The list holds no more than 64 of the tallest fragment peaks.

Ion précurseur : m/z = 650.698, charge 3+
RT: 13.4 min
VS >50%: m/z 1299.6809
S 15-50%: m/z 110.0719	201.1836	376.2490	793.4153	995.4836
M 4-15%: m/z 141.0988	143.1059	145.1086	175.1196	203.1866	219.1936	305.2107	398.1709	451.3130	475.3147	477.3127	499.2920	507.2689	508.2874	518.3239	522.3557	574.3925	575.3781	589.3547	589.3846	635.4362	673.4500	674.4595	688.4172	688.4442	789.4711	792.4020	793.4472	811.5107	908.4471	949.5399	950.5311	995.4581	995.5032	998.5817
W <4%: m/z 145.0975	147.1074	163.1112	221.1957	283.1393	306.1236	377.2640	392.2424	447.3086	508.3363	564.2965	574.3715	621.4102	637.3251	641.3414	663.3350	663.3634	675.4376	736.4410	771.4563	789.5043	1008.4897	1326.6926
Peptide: [iTRAQ8plex]-AAAAVTPANDELAK[iTRAQ8plex] - 90%
Modifications: an iTRAQ 8-plex tag on the N-terminus and an iTRAQ 8-plex tag on K14; Share of listed intensity explained: 16%; Backbone bonds with an ion: 8 of 13; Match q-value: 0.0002
Marked peaks: 376.2490: b1+; 589.3547: b4+; 451.3130: y1+; 518.3239: b3+; 522.3557: y2+; 789.4711: b6+; 688.4172: b5+; 305.2107: intact tag; 635.4362: y3+; 771.4563: b6-H2O+

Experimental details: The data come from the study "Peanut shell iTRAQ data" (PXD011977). This sample is of Arachis hypogaea origin. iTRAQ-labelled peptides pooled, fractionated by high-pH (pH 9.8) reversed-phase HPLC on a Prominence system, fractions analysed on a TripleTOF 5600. Conditions of this sample: run type: fraction series; material: shell; extract: high-pH reversed-phase peptide fraction; itraq channels: mixed treatment conditions. enzyme=trypsin. Measured on TripleTOF 5600.